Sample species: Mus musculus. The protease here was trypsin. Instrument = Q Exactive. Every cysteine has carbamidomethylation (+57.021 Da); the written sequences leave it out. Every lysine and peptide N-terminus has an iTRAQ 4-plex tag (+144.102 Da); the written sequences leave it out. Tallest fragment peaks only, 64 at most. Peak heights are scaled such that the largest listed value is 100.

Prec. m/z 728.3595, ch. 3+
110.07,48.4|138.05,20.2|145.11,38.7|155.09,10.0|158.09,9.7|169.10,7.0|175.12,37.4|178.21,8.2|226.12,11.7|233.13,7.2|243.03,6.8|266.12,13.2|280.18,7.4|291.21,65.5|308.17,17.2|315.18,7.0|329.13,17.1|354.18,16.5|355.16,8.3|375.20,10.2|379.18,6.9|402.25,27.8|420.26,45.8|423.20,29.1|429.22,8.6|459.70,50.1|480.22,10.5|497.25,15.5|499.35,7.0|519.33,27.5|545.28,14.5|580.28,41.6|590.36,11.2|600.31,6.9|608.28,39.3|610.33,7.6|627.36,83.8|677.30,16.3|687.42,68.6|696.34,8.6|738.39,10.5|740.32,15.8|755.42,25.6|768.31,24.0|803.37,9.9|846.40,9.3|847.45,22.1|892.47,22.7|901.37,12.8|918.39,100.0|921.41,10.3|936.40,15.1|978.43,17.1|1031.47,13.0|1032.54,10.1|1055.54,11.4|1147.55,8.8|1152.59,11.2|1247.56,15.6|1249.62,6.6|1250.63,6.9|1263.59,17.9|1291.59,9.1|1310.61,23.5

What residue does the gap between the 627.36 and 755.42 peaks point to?
gap=128.06; residue=glutamine (Q); residue mass=128.06

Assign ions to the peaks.
918.39 (b(6)) | 627.36 (y(5)) | 459.70 (b(6)++) | 110.07 (imm H) | 145.11 (tag ion) | 175.12 (y(1)) | 402.25 (y(3)) | 755.42 (y(6)) | 892.47 (y(7)) | 1263.59 (a(9)) | 354.18 (QPQ internal) | 545.28 (b(3)) | 1031.47 (b(7)) | 901.37 (b(6)-NH3) | 1055.54 (y(8)) | 1152.59 (y(9)) | 738.39 (y(6)-NH3) | 803.37 (b(5)) | 158.09 (y(1)-NH3) | 1291.59 (b(9)) | 610.33 (y(5)-NH3)

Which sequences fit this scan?
REDEEDIPYHQPQQVR
Chance of being right: 99%

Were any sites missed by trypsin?
No cut occurred after R1, so the count is 1.

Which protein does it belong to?
IQ domain-containing protein N (Iqcn, A0A1D5RMD1), residues 138 to 153.

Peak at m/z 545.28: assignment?
m/z 545.28, ion b(3), the first 3 residues (RED), charge 1+.

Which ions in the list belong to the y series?
y1, y3, y5, y6, y7, y8 and y9.